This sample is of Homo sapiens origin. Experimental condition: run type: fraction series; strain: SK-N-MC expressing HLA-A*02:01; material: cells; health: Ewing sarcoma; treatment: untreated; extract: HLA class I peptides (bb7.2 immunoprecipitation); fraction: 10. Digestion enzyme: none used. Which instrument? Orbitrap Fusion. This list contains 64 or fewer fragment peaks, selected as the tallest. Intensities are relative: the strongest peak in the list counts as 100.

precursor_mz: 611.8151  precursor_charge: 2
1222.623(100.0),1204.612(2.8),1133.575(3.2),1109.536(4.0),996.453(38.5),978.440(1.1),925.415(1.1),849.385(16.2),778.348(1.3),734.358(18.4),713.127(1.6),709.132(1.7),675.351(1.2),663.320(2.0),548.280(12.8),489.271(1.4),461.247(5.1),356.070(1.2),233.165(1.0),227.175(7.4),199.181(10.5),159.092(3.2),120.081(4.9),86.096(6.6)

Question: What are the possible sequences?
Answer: LLFDWSGTGRA (confidence 0.99)

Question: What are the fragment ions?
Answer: 86.096 -> L/I immonium | 120.081 -> F immonium | 159.092 -> W immonium | 199.181 -> a2 | 227.175 -> b2 | 461.247 -> y5 | 489.271 -> b4 | 548.280 -> y6 | 675.351 -> b5 | 734.358 -> y7 | 849.385 -> y8 | 978.440 -> y9-H2O | 996.453 -> y9 | 1109.536 -> y10 | 1133.575 -> b10 | 1222.623 -> prec

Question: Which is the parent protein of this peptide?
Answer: UL16-binding protein 3 (ULBP3, Q9BZM4), residues 19 to 29.